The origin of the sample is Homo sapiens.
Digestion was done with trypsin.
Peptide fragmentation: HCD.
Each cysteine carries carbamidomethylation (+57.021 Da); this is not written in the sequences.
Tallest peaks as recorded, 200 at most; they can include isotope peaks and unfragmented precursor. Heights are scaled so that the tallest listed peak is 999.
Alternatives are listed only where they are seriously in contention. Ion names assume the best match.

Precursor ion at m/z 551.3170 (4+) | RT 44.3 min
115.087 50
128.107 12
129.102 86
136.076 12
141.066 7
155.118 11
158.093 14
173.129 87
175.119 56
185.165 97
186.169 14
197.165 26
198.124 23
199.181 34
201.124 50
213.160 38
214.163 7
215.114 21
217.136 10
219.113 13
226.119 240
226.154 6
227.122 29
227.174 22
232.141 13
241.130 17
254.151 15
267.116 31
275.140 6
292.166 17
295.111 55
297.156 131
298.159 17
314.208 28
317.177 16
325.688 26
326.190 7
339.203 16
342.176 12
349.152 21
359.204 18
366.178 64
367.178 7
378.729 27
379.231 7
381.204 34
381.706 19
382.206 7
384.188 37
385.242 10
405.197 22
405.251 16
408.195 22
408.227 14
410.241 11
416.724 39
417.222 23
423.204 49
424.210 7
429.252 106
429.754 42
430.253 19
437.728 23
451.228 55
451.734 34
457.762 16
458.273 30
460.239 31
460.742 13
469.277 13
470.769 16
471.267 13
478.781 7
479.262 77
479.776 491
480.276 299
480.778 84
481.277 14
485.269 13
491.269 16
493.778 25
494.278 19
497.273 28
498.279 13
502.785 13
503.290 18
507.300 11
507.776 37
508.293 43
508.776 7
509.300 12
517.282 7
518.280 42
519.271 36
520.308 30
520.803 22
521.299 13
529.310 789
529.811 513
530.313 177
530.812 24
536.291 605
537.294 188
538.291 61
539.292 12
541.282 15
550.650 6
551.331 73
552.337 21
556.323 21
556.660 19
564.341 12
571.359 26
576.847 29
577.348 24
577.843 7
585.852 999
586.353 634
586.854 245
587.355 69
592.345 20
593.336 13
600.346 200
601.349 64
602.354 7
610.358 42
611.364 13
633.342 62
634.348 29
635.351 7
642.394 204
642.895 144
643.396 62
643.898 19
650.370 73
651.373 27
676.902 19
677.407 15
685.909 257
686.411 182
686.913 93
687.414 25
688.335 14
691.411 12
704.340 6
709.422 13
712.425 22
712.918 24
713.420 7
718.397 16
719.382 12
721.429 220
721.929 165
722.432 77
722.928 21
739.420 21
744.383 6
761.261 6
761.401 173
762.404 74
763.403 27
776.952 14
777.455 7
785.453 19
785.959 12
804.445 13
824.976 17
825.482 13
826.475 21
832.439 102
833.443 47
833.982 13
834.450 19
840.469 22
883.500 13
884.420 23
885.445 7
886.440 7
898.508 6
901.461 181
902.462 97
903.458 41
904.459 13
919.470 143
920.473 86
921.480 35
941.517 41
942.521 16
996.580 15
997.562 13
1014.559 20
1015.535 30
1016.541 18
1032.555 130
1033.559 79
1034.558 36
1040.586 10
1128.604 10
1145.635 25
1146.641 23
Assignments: [(175.119, "y(1)+"), (232.141, "y(2)+"), (503.290, "y(5)+"), (600.346, "y(6)+"), (378.729, "y(7)++"), (429.252, "y(8)++"), (479.776, "y(9)++"), (529.310, "y(10)++"), (585.852, "y(11)++"), (642.394, "y(12)++"), (685.909, "y(13)++"), (721.429, "y(14)++"), (785.453, "y(15)++"), (833.982, "y(16)++"), (556.323, "y(16)+++"), (292.166, "b(2)+"), (423.204, "b(3)+"), (536.291, "b(4)+"), (633.342, "b(5)+"), (317.177, "b(5)++"), (761.401, "b(6)+"), (381.204, "b(6)++"), (832.439, "b(7)+"), (416.724, "b(7)++"), (919.470, "b(8)+"), (460.239, "b(8)++"), (1032.555, "b(9)+"), (1145.635, "b(10)+"), (158.093, "y(1)-NH3+"), (215.114, "y(2)-NH3+"), (739.420, "y(7)-NH3+"), (840.469, "y(8)-NH3+"), (941.517, "y(9)-NH3+"), (470.769, "y(9)-H2O++"), (1040.586, "y(10)-NH3+"), (520.308, "y(10)-H2O++"), (576.847, "y(11)-H2O++"), (676.902, "y(13)-H2O++"), (712.425, "y(14)-H2O++"), (712.918, "y(14)-NH3++"), (824.976, "y(16)-H2O++"), (275.140, "b(2)-NH3+"), (405.197, "b(3)-H2O+"), (518.280, "b(4)-H2O+"), (901.461, "b(8)-H2O+"), (1015.535, "b(9)-NH3+"), (507.776, "b(9)-H2O++"), (1128.604, "b(10)-NH3+"), (508.293, "a(4)+"), (804.445, "a(7)+"), (173.129, "int(SI-CO)"), (185.165, "int(LV-CO)"), (198.124, "int(PQ-CO)"), (199.181, "int(IL-CO)"), (201.124, "int(SI)"), (213.160, "int(LV)"), (226.119, "int(PQ)"), (227.174, "int(IL)"), (267.116, "int(YM-CO)"), (295.111, "int(YM)"), (297.156, "int(PQA)"), (314.208, "int(SIL)"), (339.203, "int(LPQ)"), (359.204, "int(TTR)"), (384.188, "int(PQAS)"), (385.242, "int(ASIL)"), (408.195, "int(YML)"), (410.241, "int(LPQA)"), (458.273, "int(VTTR)"), (497.273, "int(PQASI)"), (610.358, "int(PQASIL)"), (136.076, "immonium Y"), (186.169, "int(LV-CO) iso1"), (214.163, "int(LV) iso1"), (227.122, "int(PQ) iso1"), (298.159, "int(PQA) iso1"), (379.231, "y(7)++ iso1"), (381.706, "b(6)++ iso1"), (382.206, "b(6)++ iso2"), (417.222, "b(7)++ iso1"), (424.210, "b(3)+ iso1"), (429.754, "y(8)++ iso1"), (430.253, "y(8)++ iso2"), (460.742, "b(8)++ iso1"), (471.267, "y(9)-H2O++ iso1"), (480.276, "y(9)++ iso1"), (480.778, "y(9)++ iso2"), (481.277, "y(9)++ iso3"), (498.279, "int(PQASI) iso1"), (509.300, "a(4)+ iso1"), (529.811, "y(10)++ iso1"), (530.313, "y(10)++ iso2"), (530.812, "y(10)++ iso3"), (537.294, "b(4)+ iso1"), (556.660, "y(16)+++ iso1"), (577.348, "y(11)-H2O++ iso1"), (586.353, "y(11)++ iso1"), (586.854, "y(11)++ iso2"), (587.355, "y(11)++ iso3"), (601.349, "y(6)+ iso1"), (602.354, "y(6)+ iso2"), (611.364, "int(PQASIL) iso1"), (634.348, "b(5)+ iso1"), (635.351, "b(5)+ iso2"), (642.895, "y(12)++ iso1"), (643.396, "y(12)++ iso2"), (643.898, "y(12)++ iso3"), (677.407, "y(13)-H2O++ iso1"), (686.411, "y(13)++ iso1"), (686.913, "y(13)++ iso2"), (687.414, "y(13)++ iso3"), (713.420, "y(14)-NH3++ iso1"), (721.929, "y(14)++ iso1"), (722.432, "y(14)++ iso2"), (722.928, "y(14)++ iso3"), (762.404, "b(6)+ iso1"), (763.403, "b(6)+ iso2"), (785.959, "y(15)++ iso1"), (825.482, "y(16)-H2O++ iso1"), (833.443, "b(7)+ iso1"), (834.450, "b(7)+ iso2"), (902.462, "b(8)-H2O+ iso1"), (903.458, "b(8)-H2O+ iso2"), (904.459, "b(8)-H2O+ iso3"), (920.473, "b(8)+ iso1"), (921.480, "b(8)+ iso2"), (942.521, "y(9)-NH3+ iso1"), (1016.541, "b(9)-NH3+ iso1"), (1033.559, "b(9)+ iso1"), (1034.558, "b(9)+ iso2"), (1146.641, "b(10)+ iso1")]
Best match: KYMLPQASILVTTRPSAIGR
Probability: 0.99
Next best: none
Modified residues: none | Error: +1.6 ppm | Share of listed intensity explained: 88% | Source protein: NLR family member X1 (NLRX1, Q86UT6) | Taxon: Homo sapiens | Observed mass: 2201.239 Da